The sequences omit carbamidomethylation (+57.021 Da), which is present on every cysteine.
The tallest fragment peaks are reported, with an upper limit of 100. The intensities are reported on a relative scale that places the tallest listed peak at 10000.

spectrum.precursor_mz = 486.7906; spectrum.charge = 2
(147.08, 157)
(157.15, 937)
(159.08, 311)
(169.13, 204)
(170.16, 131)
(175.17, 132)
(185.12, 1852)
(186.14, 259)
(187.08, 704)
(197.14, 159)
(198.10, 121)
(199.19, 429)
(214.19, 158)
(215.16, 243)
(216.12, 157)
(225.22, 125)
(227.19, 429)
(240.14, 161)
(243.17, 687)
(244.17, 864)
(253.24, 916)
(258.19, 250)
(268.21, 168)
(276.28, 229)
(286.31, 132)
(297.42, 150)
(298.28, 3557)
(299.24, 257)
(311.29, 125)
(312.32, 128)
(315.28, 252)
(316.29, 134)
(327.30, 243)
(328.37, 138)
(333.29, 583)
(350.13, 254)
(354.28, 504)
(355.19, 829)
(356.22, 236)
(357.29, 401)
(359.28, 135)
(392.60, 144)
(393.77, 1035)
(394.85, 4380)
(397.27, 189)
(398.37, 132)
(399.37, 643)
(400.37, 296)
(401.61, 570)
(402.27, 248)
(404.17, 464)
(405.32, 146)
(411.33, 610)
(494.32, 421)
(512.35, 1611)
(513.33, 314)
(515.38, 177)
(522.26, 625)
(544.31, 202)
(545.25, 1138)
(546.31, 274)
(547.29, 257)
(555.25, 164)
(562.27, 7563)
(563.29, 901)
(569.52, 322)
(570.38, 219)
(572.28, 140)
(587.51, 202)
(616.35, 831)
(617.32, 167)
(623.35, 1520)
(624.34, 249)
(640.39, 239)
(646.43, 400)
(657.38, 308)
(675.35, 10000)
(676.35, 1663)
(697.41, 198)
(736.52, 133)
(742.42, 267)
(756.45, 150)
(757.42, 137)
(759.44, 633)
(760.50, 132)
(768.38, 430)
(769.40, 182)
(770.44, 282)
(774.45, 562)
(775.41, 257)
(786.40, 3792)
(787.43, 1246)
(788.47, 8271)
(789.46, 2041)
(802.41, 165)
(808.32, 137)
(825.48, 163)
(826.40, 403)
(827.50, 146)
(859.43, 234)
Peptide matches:
1) ALIITGAGEK (high)
Mods: none
Theoretical neutral mass: 971.5651 Da
Bonds covered: 8 of 9
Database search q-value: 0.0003
Measured neutral mass: 971.567 Da
Residues the ladder does not order: A1-L2
Fragment ions:
157.15,a2
185.12,b2
258.19,y2-H2O
276.28,y2
298.28,b3
333.29,y3
394.85,y8 2+
404.17,y4
405.32,y4 isotope
411.33,b4
494.32,b5-H2O
512.35,b5
513.33,b5 isotope
544.31,y6-H2O
545.25,y6-NH3
546.31,y6-NH3 isotope
562.27,y6
563.29,y6 isotope
640.39,b7
657.38,y7-H2O
675.35,y7
676.35,y7 isotope
770.44,y8-H2O
788.47,y8
789.46,y8 isotope
826.40,b9
827.50,b9 isotope

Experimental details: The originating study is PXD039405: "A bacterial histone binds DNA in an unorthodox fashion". Sample details: organism: Bdellovibrio bacteriovorus; material: cells; extract: sucrose gradient top fraction (soluble cytosolic proteins); method: LTQ Orbitrap Velos, CID, 120 min stepped gradient. Digestion enzyme: trypsin. Fragmented using CID. Fragments were measured at unit resolution, so match them within 0.5 m/z.